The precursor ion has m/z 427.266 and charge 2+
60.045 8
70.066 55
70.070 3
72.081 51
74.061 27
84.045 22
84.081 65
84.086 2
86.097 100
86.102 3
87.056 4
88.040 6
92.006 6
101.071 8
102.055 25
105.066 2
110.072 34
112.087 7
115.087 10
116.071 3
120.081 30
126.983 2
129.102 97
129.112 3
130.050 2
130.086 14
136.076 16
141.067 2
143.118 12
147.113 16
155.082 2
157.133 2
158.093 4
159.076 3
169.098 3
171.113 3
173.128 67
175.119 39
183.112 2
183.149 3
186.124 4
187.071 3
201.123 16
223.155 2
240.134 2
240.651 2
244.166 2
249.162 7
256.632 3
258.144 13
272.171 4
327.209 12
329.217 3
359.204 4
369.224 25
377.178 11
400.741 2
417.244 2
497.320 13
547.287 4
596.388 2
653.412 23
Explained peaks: 175.119 y1 +R | 272.171 y2 +P | 369.224 y3 +P | 497.320 y4 +K | 249.162 y4^2 | 596.388 y5 +V | 653.412 y6 +G | 327.209 y6^2 | 201.123 b2 +SI | 258.144 b3 +G | 158.093 y1-NH3 | 240.651 y4-NH3^2 | 183.112 b2-H2O | 240.134 b3-H2O | 60.045 a1 | 173.128 a2 | 143.118 int IG-CO | 171.113 int IG | 70.066 imm. P | 72.081 imm. V | 84.081 imm. K-NH3 | 86.097 imm. L/I | 112.087 imm. R-NH3 | 129.112 imm. R
Candidate peptides:
#1 SIGVKPPR - very high, 99%
Modified residues: none | Elemental formula: C38H68N12O10 | Calculated mass: 852.5181 Da | Share of listed intensity explained: 58% | Bonds covered: 6 of 7 | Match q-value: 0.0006 | Observed mass: 852.517 Da | Order not fixed by the main ion series: S1-I2

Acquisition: Source species: Phaeocystis antarctica. Digestion enzyme: trypsin. Acquired on Q Exactive.